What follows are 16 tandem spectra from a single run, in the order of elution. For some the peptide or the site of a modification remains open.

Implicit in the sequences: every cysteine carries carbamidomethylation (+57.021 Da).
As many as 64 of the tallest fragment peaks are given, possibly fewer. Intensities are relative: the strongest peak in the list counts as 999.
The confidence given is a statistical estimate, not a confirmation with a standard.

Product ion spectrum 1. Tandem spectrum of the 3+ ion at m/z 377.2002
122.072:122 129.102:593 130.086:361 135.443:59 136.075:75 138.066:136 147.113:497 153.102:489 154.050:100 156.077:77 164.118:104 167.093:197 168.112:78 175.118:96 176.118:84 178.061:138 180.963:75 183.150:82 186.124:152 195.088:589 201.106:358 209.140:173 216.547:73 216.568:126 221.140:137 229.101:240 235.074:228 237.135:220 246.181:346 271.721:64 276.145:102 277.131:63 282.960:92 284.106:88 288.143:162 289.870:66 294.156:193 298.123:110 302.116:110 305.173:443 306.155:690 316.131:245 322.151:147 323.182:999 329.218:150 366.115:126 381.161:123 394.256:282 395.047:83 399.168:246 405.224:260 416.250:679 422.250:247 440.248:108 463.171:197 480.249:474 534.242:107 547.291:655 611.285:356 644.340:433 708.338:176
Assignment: KGHVPMSM[Oxidation]VK
Match probability: 0.98
Bonds covered: 7 of 9
Protein match: Trigger factor (tig, B4EU52)
Annotation: 129.102 y1-H2O; 130.086 y1-NH3; 147.113 y1; 168.112 b2-H2O; 186.124 b2; 246.181 y2; 294.156 int GHV; 298.123 int PMS-H2O; 305.173 b3-H2O; 306.155 b3-NH3; 316.131 int PMS; 323.182 b3; 329.218 y3-CH4SO; 366.115 int MSM[Oxidation]; 394.256 a4; 405.224 b4-NH3; 416.250 y4-CH4SO; 422.250 b4; 463.171 int PMSM[Oxidation]; 480.249 y4; 547.291 y5-CH4SO; 611.285 y5; 644.340 y6-CH4SO; 708.338 y6

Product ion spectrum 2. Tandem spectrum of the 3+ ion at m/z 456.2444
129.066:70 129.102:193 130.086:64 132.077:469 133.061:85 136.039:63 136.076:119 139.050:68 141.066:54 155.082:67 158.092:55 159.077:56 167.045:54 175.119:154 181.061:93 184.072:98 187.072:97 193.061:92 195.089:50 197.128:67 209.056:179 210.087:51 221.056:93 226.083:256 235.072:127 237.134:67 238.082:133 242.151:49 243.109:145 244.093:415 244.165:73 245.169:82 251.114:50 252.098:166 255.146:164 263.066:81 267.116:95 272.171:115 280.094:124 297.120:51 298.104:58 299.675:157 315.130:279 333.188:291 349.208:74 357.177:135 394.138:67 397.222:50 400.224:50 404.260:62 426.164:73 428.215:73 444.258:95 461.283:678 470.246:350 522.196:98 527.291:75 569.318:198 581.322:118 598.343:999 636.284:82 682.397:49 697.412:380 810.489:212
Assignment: NQADQLVHGTRK
Match probability: 0.99
Bonds covered: 7 of 11
Protein match: Chaperone protein DnaK (dnaK, B4F2V5)
Annotation: 129.102 y1-H2O; 130.086 y1-NH3; 226.083 b2-NH3; 243.109 b2; 297.120 b3-NH3; 299.675 y5++; 315.130 int QAD; 349.208 y6++; 357.177 int DQL; 404.260 y3; 428.215 int ADQL; 444.258 y4-NH3; 461.283 y4; 527.291 y9++; 581.322 y5-NH3; 598.343 y5; 697.412 y6; 810.489 y7

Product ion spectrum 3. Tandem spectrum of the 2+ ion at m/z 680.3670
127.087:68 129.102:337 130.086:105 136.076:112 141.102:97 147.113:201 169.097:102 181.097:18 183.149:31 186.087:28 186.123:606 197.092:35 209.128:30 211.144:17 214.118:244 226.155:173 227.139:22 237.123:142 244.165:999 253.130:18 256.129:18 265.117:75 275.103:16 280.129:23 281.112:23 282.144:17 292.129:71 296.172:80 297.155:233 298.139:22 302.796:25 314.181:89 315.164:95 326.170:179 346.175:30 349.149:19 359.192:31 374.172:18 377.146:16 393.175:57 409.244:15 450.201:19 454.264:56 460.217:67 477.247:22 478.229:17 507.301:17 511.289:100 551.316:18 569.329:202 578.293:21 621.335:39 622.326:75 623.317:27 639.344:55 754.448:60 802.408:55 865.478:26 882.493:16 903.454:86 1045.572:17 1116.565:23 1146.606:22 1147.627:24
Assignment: NVTYQGKPIDPK
Match probability: 0.99
Bonds covered: 8 of 11
Protein match: 2',3'-cyclic-nucleotide 2'-phosphodiesterase/3'-nucleotidase (cpdB, B4F2Y1)
Annotation: 129.102 y1-H2O; 130.086 y1-NH3; 136.076 imm(Y); 147.113 y1; 183.149 int PI-CO; 186.087 int QG; 186.123 a2; 197.092 b2-NH3; 211.144 int PI; 214.118 b2; 226.155 y2-H2O; 227.139 y2-NH3; 237.123 int TY-CO; 244.165 y2; 265.117 int TY; 292.129 int YQ; 297.155 b3-H2O; 298.139 b3-NH3; 314.181 int QGK; 315.164 b3; 326.170 int PID; 349.149 int YQG; 359.192 y3; 393.175 int TYQ; 450.201 int TYQG; 454.264 y4-H2O; 460.217 b4-H2O; 477.247 int YQGK; 478.229 b4; 551.316 y5-H2O; 569.329 y5; 754.448 y7; 865.478 y8-NH3; 1045.572 y9; 1116.565 b10; 1146.606 y10

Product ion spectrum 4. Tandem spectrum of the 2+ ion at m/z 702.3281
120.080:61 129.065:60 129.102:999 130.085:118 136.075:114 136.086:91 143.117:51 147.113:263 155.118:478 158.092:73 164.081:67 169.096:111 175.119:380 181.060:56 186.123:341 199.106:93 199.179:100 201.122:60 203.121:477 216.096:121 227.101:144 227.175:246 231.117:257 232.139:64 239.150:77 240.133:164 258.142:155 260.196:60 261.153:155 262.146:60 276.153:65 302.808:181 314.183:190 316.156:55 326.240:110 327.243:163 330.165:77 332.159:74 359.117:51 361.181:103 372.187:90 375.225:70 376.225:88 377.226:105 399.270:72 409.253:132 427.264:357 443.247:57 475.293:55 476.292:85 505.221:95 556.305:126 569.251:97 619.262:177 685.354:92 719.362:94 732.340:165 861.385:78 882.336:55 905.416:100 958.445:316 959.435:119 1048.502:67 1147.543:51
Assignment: VMTNPEINDENK
Match probability: 0.99
Bonds covered: 9 of 11
Protein match: Outer membrane protein assembly factor BamA (yaeT, B4F262)
Annotation: 129.102 y1-H2O; 130.085 y1-NH3; 147.113 y1; 203.121 a2; 231.117 b2; 261.153 y2; 332.159 b3; 359.117 int NDE; 372.187 y3-H2O; 505.221 y4; 569.251 int PEIND; 619.262 y5; 732.340 y6; 861.385 y7; 958.445 y8

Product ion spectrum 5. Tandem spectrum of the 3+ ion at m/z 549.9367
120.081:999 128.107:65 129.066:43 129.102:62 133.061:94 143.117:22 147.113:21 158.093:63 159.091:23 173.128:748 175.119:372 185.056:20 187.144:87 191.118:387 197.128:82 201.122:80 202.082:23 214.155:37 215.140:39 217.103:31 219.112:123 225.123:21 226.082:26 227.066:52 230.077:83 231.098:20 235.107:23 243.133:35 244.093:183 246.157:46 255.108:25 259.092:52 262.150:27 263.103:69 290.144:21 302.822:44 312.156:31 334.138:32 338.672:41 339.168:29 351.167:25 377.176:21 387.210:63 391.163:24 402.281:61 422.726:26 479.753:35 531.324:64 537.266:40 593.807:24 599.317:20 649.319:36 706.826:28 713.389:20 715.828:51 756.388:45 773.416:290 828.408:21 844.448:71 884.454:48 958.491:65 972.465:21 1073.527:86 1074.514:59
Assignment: SIEEIERDTERDR
Match probability: 0.90
Bonds covered: 5 of 12
Protein match: ATP-dependent Clp protease proteolytic subunit (clpP, B4EU53)
Annotation: 158.093 y1-NH3; 173.128 a2; 175.119 y1; 201.122 b2; 290.144 y2; 312.156 b3-H2O; 338.672 y5++; 537.266 b9++; 715.828 y11-NH3++; 972.465 b8; 1073.527 b9

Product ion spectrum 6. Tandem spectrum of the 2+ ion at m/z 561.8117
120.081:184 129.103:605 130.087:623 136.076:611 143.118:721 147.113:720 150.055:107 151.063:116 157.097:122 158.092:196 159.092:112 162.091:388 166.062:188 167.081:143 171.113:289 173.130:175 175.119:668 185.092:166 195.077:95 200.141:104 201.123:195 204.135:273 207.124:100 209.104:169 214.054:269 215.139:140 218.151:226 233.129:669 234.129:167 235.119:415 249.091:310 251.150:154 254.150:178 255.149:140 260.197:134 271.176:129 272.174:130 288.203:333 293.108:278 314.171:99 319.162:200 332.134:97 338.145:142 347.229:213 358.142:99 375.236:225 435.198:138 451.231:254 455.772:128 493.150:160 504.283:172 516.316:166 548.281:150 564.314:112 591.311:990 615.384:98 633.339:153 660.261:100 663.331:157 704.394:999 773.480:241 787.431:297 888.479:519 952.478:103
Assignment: DPHAEIISIK
Match probability: 0.90
Bonds covered: 5 of 9
Protein match: HTH-type transcriptional regulatory protein TyrR (tyrR, B4EWJ9)
Annotation: 129.103 y1-H2O; 130.087 y1-NH3; 147.113 y1; 185.092 a2; 195.077 b2-H2O; 260.197 y2; 332.134 b3-H2O; 347.229 y3; 455.772 y8++; 773.480 y7
Likely co-fragmented peptide: AVTM[Oxidation]ISESLR (2+), giving 171.113 b2; 175.119 y1; 288.203 y2; 375.236 y3; 591.311 y5; 704.394 y6; 952.478 y8

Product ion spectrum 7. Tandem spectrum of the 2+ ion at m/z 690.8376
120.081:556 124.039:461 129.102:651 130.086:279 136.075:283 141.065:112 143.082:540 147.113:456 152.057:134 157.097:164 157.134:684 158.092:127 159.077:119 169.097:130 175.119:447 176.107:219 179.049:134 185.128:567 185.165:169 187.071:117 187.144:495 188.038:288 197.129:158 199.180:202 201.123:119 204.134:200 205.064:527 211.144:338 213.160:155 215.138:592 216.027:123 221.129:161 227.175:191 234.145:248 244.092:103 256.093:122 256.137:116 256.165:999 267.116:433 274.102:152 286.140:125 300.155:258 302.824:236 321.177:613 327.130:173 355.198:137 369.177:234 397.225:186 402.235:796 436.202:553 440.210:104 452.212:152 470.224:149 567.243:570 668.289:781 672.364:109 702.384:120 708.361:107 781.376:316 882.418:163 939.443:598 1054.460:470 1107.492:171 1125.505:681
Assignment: AAIADGTLTMDSSK
Match probability: 0.99
Bonds covered: 12 of 13
Protein match: Negative regulator of flagellin synthesis (flgM, P96974)
Annotation: 129.102 y1-H2O; 130.086 y1-NH3; 143.082 b2; 147.113 y1; 234.145 y2; 244.092 int ADG; 256.093 int DGT-H2O; 256.165 b3; 274.102 int DGT; 300.155 int IAD; 321.177 y3; 436.202 y4; 470.224 y9++; 567.243 y5; 668.289 y6; 781.376 y7; 882.418 y8; 939.443 y9; 1054.460 y10; 1107.492 y11-H2O; 1125.505 y11

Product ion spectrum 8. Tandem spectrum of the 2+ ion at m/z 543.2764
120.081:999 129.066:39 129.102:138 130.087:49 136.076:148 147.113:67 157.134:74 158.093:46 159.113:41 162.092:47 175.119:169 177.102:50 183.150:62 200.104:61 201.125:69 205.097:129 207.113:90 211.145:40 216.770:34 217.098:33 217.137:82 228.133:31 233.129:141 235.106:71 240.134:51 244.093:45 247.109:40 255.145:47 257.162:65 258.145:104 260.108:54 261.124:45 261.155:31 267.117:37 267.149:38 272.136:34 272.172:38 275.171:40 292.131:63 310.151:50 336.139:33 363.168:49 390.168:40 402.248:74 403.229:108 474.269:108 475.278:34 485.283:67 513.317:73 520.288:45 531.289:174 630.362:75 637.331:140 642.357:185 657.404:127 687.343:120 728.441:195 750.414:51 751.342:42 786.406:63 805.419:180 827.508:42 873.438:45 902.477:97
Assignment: FGMIYAGAQK
Match probability: 0.99
Bonds covered: 7 of 9
Protein match: Phosphoserine aminotransferase (serC, B4ET24)
Annotation: 120.081 imm(F); 129.102 y1-H2O; 130.087 y1-NH3; 136.076 imm(Y); 147.113 y1; 177.102 a2; 200.104 int AGA; 205.097 b2; 257.162 y2-H2O; 258.145 y2-NH3; 275.171 y2; 292.131 int YAG; 336.139 b3; 363.168 int YAGA; 403.229 y4; 474.269 y5; 637.331 y6; 750.414 y7
Likely co-fragmented peptide: AIPYEIQPR (2+), giving 175.119 y1; 272.172 y2; 513.317 y4; 642.357 y5; 805.419 y6; 902.477 y7

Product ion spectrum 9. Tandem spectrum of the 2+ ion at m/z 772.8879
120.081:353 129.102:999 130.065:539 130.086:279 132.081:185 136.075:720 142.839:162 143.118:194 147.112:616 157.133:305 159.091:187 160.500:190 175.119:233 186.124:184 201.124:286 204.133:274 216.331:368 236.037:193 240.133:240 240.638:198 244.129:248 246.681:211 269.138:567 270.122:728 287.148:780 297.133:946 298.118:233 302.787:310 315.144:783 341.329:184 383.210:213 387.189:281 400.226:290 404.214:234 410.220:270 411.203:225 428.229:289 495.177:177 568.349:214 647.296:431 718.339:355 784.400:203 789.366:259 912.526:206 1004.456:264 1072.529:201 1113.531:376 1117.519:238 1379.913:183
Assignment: QWILSQAANEQEK
Match probability: 0.99
Bonds covered: 8 of 12
Protein match: Glycine cleavage system transcriptional activator (gcvA, B4F2E9)
Annotation: 129.102 y1-H2O; 130.086 y1-NH3; 147.112 y1; 159.091 imm(W); 287.148 a2; 297.133 b2-H2O; 298.118 b2-NH3; 315.144 b2; 387.189 y3-NH3; 404.214 y3; 410.220 b3-H2O; 411.203 b3-NH3; 428.229 b3; 647.296 y5; 718.339 y6; 789.366 y7; 1004.456 y9

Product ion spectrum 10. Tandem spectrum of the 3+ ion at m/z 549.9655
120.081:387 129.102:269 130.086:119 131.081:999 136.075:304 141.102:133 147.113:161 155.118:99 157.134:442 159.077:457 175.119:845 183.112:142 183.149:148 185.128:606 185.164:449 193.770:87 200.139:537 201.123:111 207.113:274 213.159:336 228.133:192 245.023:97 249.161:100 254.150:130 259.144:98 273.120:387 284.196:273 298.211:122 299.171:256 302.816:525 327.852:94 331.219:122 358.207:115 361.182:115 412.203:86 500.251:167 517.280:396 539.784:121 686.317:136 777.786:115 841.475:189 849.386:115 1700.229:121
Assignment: SANIALVLYADGERR
Match probability: 0.90
Bonds covered: 6 of 14
Protein match: Large ribosomal subunit protein uL2 (rplB, B4F1I7)
Annotation: 131.081 a2; 136.075 imm(Y); 159.077 b2; 175.119 y1; 259.144 y4++; 273.120 b3; 284.196 int ALV; 298.211 int IAL; 299.171 int ANI; 331.219 y2; 500.251 y4-NH3; 517.280 y4; 539.784 y9++; 686.317 y6-NH3; 849.386 y7-NH3

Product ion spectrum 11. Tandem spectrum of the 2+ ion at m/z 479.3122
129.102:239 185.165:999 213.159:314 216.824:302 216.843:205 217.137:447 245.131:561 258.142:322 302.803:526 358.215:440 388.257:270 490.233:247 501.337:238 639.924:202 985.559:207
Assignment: LVMLLLQK
Match probability: 0.90
Bonds covered: 3 of 7
Protein match: Aspartate--ammonia ligase (asnA, B4F0D5)
Annotation: 129.102 y1-H2O; 185.165 a2; 213.159 b2; 258.142 y2-NH3; 358.215 int MLL; 388.257 y3; 501.337 y4

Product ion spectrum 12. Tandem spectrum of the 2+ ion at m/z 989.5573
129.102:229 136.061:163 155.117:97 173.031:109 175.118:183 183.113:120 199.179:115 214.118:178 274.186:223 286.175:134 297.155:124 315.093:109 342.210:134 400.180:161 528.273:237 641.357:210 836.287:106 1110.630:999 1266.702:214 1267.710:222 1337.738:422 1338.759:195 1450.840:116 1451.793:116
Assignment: KNVADIAGVPAQINIAEVR
Match probability: 0.90
Bonds covered: 7 of 18
Protein match: Small ribosomal subunit protein uS3 (rpsC, B4F1J0)
Annotation: 175.118 y1; 214.118 int NV; 274.186 y2; 297.155 int PAQ; 342.210 b3; 400.180 int NVAD; 528.273 b5; 641.357 b6; 1110.630 y10; 1266.702 y12; 1267.710 y12 isotope; 1337.738 y13; 1450.840 y14

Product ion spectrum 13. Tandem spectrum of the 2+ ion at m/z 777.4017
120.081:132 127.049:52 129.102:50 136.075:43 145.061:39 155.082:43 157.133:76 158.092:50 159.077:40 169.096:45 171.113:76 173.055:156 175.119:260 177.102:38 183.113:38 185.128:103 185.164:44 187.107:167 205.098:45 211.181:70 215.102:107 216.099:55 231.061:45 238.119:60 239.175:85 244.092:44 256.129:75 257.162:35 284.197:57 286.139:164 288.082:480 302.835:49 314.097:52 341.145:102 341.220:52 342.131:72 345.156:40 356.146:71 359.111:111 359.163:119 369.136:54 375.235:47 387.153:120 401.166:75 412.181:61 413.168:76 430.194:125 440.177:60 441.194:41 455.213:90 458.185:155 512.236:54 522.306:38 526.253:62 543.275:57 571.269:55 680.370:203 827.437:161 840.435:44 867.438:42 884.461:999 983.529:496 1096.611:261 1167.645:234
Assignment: GDDVALVGFGTFTVR
Match probability: 0.99
Bonds covered: 11 of 14
Protein match: DNA-binding protein HU-beta (hupB, B4EU56)
Annotation: 120.081 imm(F); 145.061 a2; 157.133 int AL-CO; 158.092 y1-NH3; 159.077 int GT; 171.113 int VA; 173.055 b2; 175.119 y1; 177.102 int GF-CO; 185.128 int AL; 187.107 int DV-CO; 205.098 int GF; 215.102 int DV; 231.061 int DD; 257.162 y2-NH3; 284.197 int VAL; 286.139 int DVA; 288.082 b3; 341.220 int ALVG; 369.136 b4-H2O; 375.235 y3; 387.153 b4; 401.166 int DDVA; 430.194 a5; 440.177 b5-H2O; 458.185 b5; 522.306 y4; 543.275 a6; 571.269 b6; 680.370 y6; 827.437 y7; 867.438 y8-NH3; 884.461 y8; 983.529 y9; 1096.611 y10; 1167.645 y11

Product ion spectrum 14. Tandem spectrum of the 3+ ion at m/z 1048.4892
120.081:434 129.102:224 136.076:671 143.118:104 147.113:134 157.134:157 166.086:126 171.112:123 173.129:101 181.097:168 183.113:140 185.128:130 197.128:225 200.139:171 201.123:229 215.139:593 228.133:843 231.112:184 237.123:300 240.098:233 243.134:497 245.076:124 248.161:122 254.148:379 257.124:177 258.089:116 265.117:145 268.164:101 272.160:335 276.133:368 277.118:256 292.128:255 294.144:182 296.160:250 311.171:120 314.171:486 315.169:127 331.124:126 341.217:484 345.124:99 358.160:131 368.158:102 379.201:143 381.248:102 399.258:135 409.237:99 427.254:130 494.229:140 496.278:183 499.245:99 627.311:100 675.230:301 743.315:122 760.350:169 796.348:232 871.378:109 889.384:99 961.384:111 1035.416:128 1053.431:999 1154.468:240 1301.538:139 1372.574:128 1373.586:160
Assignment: EIALSMDELEQQLASLAFTPCSSQDMTK
Match probability: 0.99
Bonds covered: 14 of 27
Protein match: Recombination-associated protein RdgC (rdgC, B4F2X9)
Annotation: 120.081 imm(F); 129.102 y1-H2O; 147.113 y1; 181.097 y3-H2O++; 215.139 a2; 243.134 b2; 248.161 y2; 254.148 int ALS-H2O; 272.160 int ALS; 296.160 b3-H2O; 314.171 b3; 331.124 int SQD; 345.124 int PCS; 358.160 int DEL; 379.201 y3; 399.258 a4; 409.237 b4-H2O; 427.254 b4; 494.229 y4; 496.278 b5-H2O; 627.311 b6-H2O; 760.350 b7; 796.348 y7; 871.378 b8-H2O; 889.384 b8; 1035.416 y9-H2O; 1053.431 y9; 1154.468 y10; 1301.538 y11; 1372.574 y12; 1373.586 y12 isotope

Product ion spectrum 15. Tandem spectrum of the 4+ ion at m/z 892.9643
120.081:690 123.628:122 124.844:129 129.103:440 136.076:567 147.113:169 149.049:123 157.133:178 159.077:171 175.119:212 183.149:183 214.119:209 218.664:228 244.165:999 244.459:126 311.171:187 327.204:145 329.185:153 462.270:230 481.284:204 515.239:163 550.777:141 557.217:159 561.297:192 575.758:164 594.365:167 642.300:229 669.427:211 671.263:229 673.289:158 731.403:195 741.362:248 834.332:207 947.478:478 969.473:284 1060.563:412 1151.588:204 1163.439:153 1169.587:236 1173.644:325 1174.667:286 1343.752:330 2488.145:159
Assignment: GQYGHVVIDLSPLPSGGEENYVFVNDIVGGVIPK
Match probability: 0.60
Annotation: 120.081 imm(F); 129.103 y1-H2O; 136.076 imm(Y); 147.113 y1; 214.119 int VGG; 244.165 y2; 557.217 int PSGGEE; 642.300 b6; 669.427 y7; 741.362 b7; 969.473 b9; 1151.588 b11-H2O; 1169.587 b11
Likely co-fragmented peptide: SAIGLGILLSEGIGDTLR (2+), giving 159.077 b2; 175.119 y1; 561.297 y5; 731.403 y7; 947.478 y9; 1060.563 y10; 1173.644 y11; 1343.752 y13

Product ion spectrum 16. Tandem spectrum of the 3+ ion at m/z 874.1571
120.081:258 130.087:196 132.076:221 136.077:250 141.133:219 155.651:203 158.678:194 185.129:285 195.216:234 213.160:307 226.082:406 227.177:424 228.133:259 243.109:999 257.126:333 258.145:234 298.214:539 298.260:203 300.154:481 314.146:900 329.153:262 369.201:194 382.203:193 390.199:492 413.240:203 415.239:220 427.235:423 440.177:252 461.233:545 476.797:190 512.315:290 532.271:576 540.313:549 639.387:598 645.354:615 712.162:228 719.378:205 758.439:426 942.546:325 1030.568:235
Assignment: NQALLVIADLLEQQEAIILAANEK
Match probability: 0.90
Bonds covered: 11 of 23
Protein match: Gamma-glutamyl phosphate reductase (proA, B4EUV1)
Annotation: 130.087 y1-NH3; 185.129 int AL; 213.160 int LV; 226.082 b2-NH3; 227.177 int LL; 243.109 b2; 257.126 int QQ; 258.145 y2-H2O; 298.214 int ALL; 300.154 int IAD; 314.146 b3; 390.199 y3; 413.240 int IADL; 427.235 b4; 461.233 y4; 512.315 a5; 532.271 y5; 540.313 b5; 639.387 b6; 645.354 y6; 758.439 y7; 942.546 y9

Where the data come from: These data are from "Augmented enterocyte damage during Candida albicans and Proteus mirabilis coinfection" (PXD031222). The study's record names Candida albicans and Proteus mirabilis HI4320. Sample conditions: strain: HI4320; medium: KBM cell culture medium; treatment: none (unconditioned medium); time: 5 h. Digestion was done with trypsin. Source instrument: Q Exactive HF.